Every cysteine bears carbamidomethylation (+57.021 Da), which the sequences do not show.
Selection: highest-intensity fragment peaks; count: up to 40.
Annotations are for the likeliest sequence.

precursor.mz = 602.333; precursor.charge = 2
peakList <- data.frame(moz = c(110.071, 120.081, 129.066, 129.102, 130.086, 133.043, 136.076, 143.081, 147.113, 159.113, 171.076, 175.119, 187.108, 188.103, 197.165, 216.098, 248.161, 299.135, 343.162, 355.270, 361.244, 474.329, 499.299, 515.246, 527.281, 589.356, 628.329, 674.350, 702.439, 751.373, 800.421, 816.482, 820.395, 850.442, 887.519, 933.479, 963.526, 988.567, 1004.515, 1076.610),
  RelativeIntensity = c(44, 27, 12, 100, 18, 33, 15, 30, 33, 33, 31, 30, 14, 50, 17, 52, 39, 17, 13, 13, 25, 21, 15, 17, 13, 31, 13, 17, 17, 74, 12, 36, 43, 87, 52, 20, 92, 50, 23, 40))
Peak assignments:
147.113,y(1) +K
248.161,y(2) +T
361.244,y(3) +I
474.329,y(4) +I
589.356,y(5) +D
702.439,y(6) +I
816.482,y(7) +N
887.519,y(8) +A
988.567,y(9) +T
216.098,b(2) +NT
129.102,y(1)-H2O
130.086,y(1)-NH3
299.135,b(3)-H2O
188.103,a(2)
343.162,internal NID
Top hit: NTTANIDIITK
Posterior probability: 99%
Calculated mass: 1202.6507 Da | Intensity explained: 42% | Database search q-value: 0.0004 | Species: Dehalobacter restrictus | Neutral mass: 1202.651 Da | Order not shown by the fragments: N1-T2

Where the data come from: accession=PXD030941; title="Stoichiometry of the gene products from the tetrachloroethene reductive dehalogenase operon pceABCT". The sample under study is from Dehalobacter restrictus. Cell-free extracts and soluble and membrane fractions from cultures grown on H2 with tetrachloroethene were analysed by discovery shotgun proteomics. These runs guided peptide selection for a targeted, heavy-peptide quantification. The digesting enzyme was trypsin. Fragment spectra were generated by HCD and measured on Orbitrap Exploris 480.